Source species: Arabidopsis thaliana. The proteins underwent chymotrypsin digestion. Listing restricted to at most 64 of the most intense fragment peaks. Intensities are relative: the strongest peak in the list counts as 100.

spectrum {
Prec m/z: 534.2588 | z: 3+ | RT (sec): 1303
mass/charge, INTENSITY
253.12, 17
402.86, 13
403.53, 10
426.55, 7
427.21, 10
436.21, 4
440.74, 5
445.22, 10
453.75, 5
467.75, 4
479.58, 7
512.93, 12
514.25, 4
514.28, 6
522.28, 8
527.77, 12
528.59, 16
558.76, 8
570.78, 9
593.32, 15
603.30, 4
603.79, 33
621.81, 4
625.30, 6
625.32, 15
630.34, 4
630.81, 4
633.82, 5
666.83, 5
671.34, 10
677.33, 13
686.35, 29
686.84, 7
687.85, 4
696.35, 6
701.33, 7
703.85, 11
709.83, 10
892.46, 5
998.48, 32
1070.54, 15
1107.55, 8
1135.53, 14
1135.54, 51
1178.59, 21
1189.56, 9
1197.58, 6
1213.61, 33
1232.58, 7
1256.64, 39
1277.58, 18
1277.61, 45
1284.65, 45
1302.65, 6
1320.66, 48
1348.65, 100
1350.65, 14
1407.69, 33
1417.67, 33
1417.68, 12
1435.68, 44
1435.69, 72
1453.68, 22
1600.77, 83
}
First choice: QLM(ox)RRC(cam)HHAAASF
Reliability: 0.98
Mods: oxidation on M3 and carbamidomethylation on C6; Formula: C66H105N25O18S2; Error: +2.2 ppm; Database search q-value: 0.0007; Precursor neutral mass: 1599.755 Da
Fragment matches: 253.12 y2, 512.93 parent-CH4SO+++, 603.79 b9++, 709.83 b12-NH3++, 998.48 b7, 1135.54 b8, 1189.56 b9-NH3, 1213.61 b10-CH4SO, 1277.61 b10, 1284.65 b11-CH4SO, 1320.66 a11, 1348.65 b11, 1407.69 a12, 1417.67 b12-H2O, 1435.68 b12, 1600.77 parent